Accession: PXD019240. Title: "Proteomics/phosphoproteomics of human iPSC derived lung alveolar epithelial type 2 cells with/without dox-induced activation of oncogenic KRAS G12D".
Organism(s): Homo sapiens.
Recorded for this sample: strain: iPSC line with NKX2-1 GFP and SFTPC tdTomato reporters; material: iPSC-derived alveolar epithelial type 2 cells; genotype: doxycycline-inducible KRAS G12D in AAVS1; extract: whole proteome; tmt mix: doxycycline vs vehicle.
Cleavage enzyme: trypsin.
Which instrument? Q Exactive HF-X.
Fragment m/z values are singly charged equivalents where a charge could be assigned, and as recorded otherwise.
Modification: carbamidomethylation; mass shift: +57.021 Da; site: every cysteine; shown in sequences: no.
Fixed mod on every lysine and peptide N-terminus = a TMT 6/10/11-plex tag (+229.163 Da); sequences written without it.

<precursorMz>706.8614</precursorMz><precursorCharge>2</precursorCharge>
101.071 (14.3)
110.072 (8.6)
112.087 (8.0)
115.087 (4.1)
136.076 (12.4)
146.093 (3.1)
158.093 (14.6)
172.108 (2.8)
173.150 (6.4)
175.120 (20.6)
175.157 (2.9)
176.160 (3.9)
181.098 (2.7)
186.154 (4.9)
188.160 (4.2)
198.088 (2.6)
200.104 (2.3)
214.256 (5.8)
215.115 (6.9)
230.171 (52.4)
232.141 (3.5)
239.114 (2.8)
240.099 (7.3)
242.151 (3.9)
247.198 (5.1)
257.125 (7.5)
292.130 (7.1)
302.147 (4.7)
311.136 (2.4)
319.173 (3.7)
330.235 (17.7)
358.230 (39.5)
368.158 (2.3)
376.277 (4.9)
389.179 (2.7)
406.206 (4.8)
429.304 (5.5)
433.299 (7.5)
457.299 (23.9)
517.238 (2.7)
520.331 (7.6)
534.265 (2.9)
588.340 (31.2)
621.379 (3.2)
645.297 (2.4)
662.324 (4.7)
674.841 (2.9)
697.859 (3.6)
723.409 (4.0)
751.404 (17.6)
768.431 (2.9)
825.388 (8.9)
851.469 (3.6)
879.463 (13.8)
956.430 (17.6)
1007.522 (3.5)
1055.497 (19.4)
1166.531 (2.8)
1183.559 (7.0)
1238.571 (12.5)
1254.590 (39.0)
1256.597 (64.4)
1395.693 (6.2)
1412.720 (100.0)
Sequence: QVMYQQSSGR (near certain, 99%)
Mods: only the fixed ones
Calculated monoisotopic mass: 1411.7081 Da
Error: +0.1 ppm
Intensity explained: 65%
Bonds covered: 9 of 9
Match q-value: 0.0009
From protein: Mammalian ependymin-related protein 1 (EPDR1, Q9UM22)
Species: Homo sapiens
Measured neutral mass: 1411.708 Da
Order taken from the database: none
Ion assignments:
101.07 Q immonium
112.09 R-NH3 immonium
136.08 Y immonium
158.09 y1-NH3
175.12 y1
215.12 y2-NH3
230.17 whole tag
232.14 y2
302.15 y3-NH3
319.17 y3
330.24 a1
358.23 b1
389.18 y4-NH3
406.21 y4
429.30 a2
457.30 b2
517.24 y5-NH3
534.27 y5
588.34 b3
645.30 y6-NH3
662.32 y6
697.86 precursor-H2O++
723.41 a4
751.40 b4
825.39 y7
851.47 a5
879.46 b5
956.43 y8
1007.52 b6
1055.50 y9
1412.72 precursor